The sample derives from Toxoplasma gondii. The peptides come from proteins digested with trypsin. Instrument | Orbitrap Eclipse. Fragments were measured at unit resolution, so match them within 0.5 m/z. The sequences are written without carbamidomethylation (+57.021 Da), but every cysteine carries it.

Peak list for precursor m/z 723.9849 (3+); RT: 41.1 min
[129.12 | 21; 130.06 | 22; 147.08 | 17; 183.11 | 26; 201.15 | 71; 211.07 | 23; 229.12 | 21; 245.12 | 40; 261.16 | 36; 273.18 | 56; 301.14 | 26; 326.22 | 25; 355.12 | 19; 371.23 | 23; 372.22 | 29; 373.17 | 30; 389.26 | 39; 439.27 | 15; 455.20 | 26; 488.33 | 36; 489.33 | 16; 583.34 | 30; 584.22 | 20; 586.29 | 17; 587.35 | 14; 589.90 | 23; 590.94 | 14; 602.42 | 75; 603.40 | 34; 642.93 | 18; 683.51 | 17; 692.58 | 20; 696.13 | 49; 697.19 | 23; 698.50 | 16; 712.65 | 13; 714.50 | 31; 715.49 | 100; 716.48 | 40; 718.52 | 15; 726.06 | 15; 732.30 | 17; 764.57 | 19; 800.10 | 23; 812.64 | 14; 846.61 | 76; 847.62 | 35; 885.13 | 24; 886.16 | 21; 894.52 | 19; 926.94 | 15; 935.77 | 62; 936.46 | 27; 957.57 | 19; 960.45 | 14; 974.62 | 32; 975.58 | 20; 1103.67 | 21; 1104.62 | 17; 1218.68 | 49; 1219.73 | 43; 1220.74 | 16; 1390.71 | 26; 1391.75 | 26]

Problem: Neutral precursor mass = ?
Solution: Result 2168.933 Da; calc: (m/z − 1.00728) × 3.

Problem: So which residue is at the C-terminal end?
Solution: K = lysine.

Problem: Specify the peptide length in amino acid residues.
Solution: Length: 19 residues.

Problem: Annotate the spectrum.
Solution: 147.08 [y(1) +K], 894.52 [y(8)], 589.90 [y(10)++ +FH], 764.57 [y(13)++ +HPD], 800.10 [y(14)++ +A], 885.13 [y(16)++ +GI], 935.77 [y(17)++ +T], 301.14 [b(2) +NW], 439.27 [b(8)++], 129.12 [y(1)-H2O], 130.06 [y(1)-NH3], 715.49 [b(13)-H2O++], 273.18 [a(2)], 696.13 [y(12)++ or b(12)++], 1390.71 [b(12) or y(12)]

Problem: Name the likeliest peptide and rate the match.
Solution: NWTGIAHPDFHNGDAETCK (high, 99%)

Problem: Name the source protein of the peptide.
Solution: Uncharacterized protein (TGME49_283540, A0A125YJR9), residues 94 to 112.

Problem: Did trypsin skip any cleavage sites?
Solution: Missed sites: 0.

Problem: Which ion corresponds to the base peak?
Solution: For m/z 715.49, the assignment is b(13)-H2O++: the first 13 residues (NWTGIAHPDFHNG), charge 2+ after loss of water.